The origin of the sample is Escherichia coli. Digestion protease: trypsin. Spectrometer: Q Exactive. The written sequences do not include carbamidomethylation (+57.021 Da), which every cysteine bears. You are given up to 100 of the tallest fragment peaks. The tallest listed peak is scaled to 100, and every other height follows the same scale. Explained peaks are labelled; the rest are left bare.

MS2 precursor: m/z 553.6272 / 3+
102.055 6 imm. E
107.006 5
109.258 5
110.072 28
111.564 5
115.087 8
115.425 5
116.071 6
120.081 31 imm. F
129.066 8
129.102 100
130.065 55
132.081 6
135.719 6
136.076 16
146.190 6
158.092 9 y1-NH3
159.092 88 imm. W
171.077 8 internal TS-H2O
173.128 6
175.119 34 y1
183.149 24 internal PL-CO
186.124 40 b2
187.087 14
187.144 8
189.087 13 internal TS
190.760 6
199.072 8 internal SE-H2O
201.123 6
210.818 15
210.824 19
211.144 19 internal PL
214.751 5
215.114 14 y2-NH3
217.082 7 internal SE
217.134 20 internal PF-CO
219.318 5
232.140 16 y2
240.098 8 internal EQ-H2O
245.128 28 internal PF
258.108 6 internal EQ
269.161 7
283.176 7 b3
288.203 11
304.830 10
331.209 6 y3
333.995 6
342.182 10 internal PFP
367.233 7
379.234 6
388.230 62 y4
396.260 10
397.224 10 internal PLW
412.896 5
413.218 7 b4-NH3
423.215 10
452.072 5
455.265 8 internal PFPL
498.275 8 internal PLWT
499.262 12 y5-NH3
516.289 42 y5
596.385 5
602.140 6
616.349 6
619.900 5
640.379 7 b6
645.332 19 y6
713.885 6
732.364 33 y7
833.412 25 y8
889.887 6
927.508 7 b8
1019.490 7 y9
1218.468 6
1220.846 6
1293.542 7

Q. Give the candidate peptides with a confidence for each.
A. GKPFPLWTSEQGVGR
Certainty: 0.99
Other candidates: -

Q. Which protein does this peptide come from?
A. Sulfoquinovosidase (yihQ, P32138), residues 143 to 157.

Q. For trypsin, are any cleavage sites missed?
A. Zero.

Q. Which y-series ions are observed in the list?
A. y1, y2, y3, y4, y5, y6, y7, y8 and y9.